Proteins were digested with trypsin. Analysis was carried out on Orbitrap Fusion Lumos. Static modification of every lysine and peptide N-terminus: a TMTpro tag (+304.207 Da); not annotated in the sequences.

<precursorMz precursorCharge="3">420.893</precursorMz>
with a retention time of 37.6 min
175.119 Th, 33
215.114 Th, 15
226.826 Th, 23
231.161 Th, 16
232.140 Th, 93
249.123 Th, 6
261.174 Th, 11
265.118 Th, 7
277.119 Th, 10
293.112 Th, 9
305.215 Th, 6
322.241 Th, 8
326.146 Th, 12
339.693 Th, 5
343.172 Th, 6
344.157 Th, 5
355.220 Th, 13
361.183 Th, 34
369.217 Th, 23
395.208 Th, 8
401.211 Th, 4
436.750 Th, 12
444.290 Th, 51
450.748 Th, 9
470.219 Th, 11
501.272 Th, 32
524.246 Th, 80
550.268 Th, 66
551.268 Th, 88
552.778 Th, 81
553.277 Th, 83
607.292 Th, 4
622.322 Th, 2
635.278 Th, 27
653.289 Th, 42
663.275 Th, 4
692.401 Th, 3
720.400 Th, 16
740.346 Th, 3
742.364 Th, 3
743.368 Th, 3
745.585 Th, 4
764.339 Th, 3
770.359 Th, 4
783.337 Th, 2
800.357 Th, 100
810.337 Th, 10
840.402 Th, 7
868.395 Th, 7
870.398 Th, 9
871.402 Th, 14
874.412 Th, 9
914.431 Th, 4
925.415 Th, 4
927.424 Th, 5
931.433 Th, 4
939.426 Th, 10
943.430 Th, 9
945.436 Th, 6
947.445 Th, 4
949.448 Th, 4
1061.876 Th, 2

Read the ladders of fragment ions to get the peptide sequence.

Precursor (3+) at m/z 420.893: neutral mass 1259.657 Da.

Here is the y series, read from the C-terminus and starting from water plus a proton (19.018):
y1 175.119: +156.101 = R
y2 232.140: +57.021 = G
y3 361.183: +129.043 = E
y4 524.246: +163.063 = Y
y5 653.289: +129.043 = E
y6 800.357: +147.068 = F
Difference between MH+ and the last y ion: 460.31 = R with the terminal +304.21

Answer: the peptide is RFEYEGR, with calculated mass 1259.658 Da.

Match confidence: confident
Assigned peaks: y1 +R at 175.119, y2 +G at 232.140, y3 +E at 361.183, y4 +Y at 524.246, y5 +E at 653.289, y6 +F at 800.357, b1 2+ +R at 231.161, b3 2+ +FE at 369.217, b4 2+ +Y at 450.748, y2-NH3 at 215.114, y3-H2O at 343.172, y3-NH3 at 344.157, y5-H2O at 635.278, y6-NH3 at 783.337, b3-NH3 at 720.400, int FE-CO at 249.123, int EY-CO at 265.118, int FE at 277.119, int EY at 293.112, intact tag at 305.215